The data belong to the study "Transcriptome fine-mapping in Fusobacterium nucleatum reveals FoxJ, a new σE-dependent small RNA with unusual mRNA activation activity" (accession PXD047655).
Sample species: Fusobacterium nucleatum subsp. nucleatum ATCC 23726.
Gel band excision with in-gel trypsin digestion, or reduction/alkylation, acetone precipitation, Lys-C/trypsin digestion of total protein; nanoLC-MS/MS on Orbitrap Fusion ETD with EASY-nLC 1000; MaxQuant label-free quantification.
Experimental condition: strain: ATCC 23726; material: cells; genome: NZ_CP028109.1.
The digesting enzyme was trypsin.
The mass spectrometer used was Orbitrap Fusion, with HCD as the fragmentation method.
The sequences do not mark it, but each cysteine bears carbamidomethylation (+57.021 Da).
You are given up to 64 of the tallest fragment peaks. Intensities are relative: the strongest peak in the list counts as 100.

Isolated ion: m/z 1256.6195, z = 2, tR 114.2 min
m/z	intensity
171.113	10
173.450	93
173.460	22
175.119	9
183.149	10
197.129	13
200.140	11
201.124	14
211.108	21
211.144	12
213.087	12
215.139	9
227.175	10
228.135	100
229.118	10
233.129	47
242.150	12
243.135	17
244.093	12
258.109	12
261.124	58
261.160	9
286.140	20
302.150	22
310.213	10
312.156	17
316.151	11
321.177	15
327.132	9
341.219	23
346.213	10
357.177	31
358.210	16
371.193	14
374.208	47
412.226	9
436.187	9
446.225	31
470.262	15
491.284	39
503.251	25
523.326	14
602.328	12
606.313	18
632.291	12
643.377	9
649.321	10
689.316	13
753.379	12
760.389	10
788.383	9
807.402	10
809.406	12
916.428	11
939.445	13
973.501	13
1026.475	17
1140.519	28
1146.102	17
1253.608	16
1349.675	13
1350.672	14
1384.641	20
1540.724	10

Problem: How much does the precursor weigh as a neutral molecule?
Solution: First m/z − 1.00728, then × 2: 2511.224 Da.

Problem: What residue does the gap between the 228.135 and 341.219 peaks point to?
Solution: The match is leucine or isoleucine (L/I): gap 113.084, residue mass 113.084.

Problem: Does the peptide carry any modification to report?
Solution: Yes, the following: deamidation on N18.

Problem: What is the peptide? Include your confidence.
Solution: VQLPYIEEGVMINSGEFN[Deamidated]GLSSK
Estimated probability: 0.99

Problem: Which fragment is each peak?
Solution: a2 (200.140) | b2-NH3 (211.108) | b2 (228.135) | int(EGV) (286.140) | y3 (321.177) | b3 (341.219) | int(LPY) (374.208) | y5 (491.284) | int(PYIE) (503.251) | y6 (606.313) | int(PYIEE) (632.291) | int(PYIEEG) (689.316) | y7 (753.379) | y9 (939.445) | y10 (1026.475) | y11 (1140.519) | y12 (1253.608) | y13 (1384.641) | y15 (1540.724)

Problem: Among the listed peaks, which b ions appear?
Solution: b2 and b3.